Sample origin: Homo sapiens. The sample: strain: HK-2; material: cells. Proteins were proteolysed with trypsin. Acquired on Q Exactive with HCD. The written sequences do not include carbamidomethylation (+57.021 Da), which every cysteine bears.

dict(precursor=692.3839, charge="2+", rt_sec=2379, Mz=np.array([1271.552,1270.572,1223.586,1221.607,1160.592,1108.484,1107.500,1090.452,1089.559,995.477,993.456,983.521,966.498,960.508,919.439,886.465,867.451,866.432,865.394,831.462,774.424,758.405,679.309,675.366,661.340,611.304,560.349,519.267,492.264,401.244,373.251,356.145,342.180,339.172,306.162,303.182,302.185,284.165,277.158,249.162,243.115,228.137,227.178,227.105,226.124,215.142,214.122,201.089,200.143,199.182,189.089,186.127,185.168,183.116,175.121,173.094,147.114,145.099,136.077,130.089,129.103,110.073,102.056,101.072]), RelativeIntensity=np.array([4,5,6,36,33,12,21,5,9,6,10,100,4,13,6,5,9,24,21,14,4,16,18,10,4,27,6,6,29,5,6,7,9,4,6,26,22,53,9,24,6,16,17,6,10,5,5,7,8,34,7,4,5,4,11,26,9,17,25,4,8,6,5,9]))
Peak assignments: 101.072 (imm. Q); 175.121 (y1); 189.089 (b2); 284.165 (b3-H2O); 373.251 (a4); 401.244 (b4); 492.264 (y9(2+)); 758.405 (y7); 886.465 (y8); 966.498 (y9-NH3); 983.521 (y9)
Peptide: STLVPQGGPVLCR [strong, 90%]
PTMs: only the fixed ones
Molecular formula: C59H102N18O18S
Monoisotopic mass: 1382.7340 Da
Explained intensity: 28%
Bond coverage: 5 of 12
Precursor neutral mass: 1382.753 Da
Peptide ends: one end was not made by the enzyme